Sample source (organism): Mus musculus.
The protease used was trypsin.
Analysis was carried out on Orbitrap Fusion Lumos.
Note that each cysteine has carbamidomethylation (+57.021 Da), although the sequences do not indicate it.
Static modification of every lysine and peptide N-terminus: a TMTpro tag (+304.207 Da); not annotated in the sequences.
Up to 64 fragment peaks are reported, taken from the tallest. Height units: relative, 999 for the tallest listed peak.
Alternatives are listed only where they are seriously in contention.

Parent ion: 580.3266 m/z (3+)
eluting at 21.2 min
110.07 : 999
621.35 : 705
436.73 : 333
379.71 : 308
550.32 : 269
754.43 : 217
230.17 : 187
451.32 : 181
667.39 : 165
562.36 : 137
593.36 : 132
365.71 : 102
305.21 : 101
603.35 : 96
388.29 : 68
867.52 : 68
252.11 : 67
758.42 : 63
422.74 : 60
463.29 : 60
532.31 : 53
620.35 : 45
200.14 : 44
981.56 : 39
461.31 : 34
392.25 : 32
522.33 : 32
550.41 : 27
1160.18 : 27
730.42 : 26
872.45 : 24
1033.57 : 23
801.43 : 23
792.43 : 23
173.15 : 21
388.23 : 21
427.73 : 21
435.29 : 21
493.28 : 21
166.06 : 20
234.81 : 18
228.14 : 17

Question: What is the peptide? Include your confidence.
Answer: SASAHNLSSEK [99%]

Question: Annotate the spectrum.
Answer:
110.07	imm(H)
621.35	b4
436.73	b6^2
379.71	b5^2
550.32	b3
754.43	y4
451.32	y1
667.39	y3
562.36	y2-H2O
593.36	a4
305.21	whole tag
603.35	b4-H2O
867.52	y5
252.11	HN internal
758.42	b5
463.29	b2
532.31	b3-H2O
200.14	NL-CO internal
981.56	y6
392.25	b1
522.33	a3
730.42	a5
872.45	b6
427.73	b6-H2O^2
435.29	a2
493.28	b7^2
228.14	NL internal

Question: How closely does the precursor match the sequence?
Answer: Using the theoretical m/z of 580.3242, one obtains an error of +4.2 ppm.

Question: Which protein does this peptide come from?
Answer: Metabotropic glycine receptor (Gpr158, Q8C419), residues 879 to 889.

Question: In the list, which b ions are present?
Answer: b1, b2, b3, b4, b5, b6 and b7.